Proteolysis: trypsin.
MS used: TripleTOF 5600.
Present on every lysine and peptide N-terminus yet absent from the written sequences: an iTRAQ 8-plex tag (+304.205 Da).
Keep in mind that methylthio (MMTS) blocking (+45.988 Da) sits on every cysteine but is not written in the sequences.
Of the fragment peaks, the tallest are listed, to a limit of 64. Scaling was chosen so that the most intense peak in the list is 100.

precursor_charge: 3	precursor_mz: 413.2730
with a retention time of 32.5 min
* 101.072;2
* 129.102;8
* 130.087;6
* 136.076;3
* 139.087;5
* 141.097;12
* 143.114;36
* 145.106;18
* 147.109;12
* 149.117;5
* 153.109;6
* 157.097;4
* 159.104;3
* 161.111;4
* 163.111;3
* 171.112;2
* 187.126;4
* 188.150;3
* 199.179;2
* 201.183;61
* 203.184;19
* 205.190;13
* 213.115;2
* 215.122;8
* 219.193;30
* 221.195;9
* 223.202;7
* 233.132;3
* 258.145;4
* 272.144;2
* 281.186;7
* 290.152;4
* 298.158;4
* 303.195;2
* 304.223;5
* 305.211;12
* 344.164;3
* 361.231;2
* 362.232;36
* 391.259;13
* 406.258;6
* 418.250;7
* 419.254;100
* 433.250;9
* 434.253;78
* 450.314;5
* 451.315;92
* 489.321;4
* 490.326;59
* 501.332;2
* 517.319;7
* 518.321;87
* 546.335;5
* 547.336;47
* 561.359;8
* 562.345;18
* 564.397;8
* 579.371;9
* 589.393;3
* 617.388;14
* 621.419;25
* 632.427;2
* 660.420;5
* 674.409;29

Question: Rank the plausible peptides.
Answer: GGVVGIK (very high, 99%)

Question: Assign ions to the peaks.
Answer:
y1	451.32
y2	564.40
y3	621.42
b1	362.23
b2	419.25
b3	518.32
b4	617.39
b5	674.41
a2	391.26
a3	490.33
a4	589.39
internal GV-CO	129.10
internal GV	157.10
internal GI	171.11
cleaved tag	305.21

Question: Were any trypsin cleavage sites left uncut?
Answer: None present.